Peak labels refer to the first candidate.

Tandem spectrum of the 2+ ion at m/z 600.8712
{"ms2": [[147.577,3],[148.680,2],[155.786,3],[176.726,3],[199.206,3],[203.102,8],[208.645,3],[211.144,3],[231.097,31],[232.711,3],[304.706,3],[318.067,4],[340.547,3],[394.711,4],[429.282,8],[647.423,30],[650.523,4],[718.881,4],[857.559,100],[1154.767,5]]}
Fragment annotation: 857.559 = y7, 231.097 = b2, 647.423 = y5, 429.282 = y7++, 203.102 = a2, 211.144 = int IP
Proposed peptide: TEIPIIIVFR (0.90)
Modifications: none
Molecular formula: C58H97N13O14
Monoisotopic mass: 1199.7278 Da
Precursor error: +0.0 ppm
Matched intensity: 79%
Backbone bonds with an ion: 3 of 9
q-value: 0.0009

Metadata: Species: Arabidopsis thaliana. Sample details: strain: Col-0; extract: anti-YFP co-immunoprecipitate. Enzyme used for proteolysis: trypsin. The experiment used Q Exactive as its mass spectrometer. Peaks come from MaxQuant's processed lists, in which most multiply charged fragments are given as 1+.